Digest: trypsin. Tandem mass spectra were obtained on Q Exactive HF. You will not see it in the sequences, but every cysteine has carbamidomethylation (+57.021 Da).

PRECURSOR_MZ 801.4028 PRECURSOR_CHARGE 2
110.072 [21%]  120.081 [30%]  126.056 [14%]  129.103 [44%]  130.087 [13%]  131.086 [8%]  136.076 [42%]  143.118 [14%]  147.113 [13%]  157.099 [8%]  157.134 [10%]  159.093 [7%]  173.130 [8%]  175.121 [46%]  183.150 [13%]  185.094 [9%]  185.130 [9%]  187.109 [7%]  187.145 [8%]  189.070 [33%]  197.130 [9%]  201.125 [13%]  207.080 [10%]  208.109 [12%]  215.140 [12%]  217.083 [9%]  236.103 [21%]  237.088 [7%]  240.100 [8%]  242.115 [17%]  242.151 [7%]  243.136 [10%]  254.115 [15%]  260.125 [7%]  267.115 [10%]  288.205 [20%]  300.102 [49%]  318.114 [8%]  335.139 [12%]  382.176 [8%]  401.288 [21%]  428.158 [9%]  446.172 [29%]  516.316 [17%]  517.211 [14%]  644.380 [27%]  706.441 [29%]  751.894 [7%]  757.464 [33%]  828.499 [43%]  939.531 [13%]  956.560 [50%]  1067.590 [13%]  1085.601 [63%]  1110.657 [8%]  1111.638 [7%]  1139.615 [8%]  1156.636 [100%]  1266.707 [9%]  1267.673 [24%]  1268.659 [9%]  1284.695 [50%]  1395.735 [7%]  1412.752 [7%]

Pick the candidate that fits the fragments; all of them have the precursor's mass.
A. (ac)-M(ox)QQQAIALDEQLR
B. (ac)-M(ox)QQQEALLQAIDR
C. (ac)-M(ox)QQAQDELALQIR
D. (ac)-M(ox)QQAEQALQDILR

Option D: (ac)-M(ox)QQAEQALQDILR. Matched b and y ions: 7 for A, 7 for B, 9 for C and 15 for D.

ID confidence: highly likely
Peak identities: 157.134 [int AL-CO], 175.121 [y1], 185.130 [int AL], 242.151 [int LQ], 254.115 [b2-CH4SO], 288.205 [y2], 300.102 [b2-H2O], 318.114 [b2], 382.176 [b3-CH4SO], 401.288 [y3], 428.158 [b3-H2O], 446.172 [b3], 516.316 [y4], 517.211 [b4], 644.380 [y5], 757.464 [y6], 828.499 [y7], 939.531 [y8-NH3], 956.560 [y8], 1067.590 [y9-H2O], 1085.601 [y9], 1139.615 [y10-NH3], 1156.636 [y10], 1267.673 [y11-NH3], 1284.695 [y11], 1395.735 [y12-NH3], 1412.752 [y12]